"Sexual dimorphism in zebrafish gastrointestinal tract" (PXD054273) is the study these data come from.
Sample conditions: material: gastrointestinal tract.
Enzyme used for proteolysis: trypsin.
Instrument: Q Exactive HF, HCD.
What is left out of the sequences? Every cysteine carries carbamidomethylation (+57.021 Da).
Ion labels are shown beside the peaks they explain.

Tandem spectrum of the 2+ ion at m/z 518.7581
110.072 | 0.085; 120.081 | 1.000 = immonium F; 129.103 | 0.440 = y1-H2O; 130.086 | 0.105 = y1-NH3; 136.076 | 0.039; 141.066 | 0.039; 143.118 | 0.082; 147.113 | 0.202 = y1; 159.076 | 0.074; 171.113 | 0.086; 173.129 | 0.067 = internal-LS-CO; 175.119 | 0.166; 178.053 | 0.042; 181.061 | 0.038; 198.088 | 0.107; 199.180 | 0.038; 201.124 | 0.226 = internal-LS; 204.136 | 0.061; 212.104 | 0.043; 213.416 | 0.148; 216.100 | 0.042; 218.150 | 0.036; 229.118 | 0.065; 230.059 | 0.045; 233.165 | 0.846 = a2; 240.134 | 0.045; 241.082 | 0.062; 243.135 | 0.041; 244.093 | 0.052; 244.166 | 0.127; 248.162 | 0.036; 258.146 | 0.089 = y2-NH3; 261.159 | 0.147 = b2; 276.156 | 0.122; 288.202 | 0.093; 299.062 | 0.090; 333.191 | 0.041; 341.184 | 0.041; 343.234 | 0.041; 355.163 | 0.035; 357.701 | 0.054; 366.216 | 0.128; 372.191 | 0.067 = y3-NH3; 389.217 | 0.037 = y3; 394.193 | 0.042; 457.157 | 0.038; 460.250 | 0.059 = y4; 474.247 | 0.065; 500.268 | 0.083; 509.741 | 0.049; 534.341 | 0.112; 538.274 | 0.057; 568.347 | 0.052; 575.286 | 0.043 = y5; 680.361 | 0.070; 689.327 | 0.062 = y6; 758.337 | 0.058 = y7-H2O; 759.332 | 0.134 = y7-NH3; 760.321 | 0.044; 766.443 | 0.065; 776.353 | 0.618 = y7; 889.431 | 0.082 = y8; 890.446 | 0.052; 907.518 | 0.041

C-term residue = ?
Residue: lysine (K).

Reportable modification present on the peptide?
No.

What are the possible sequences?
1) FLSNDANQK, very strong

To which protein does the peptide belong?
Uncharacterized protein LOC555481 (zgc:154142, A5PKM4), residues 1063 to 1071.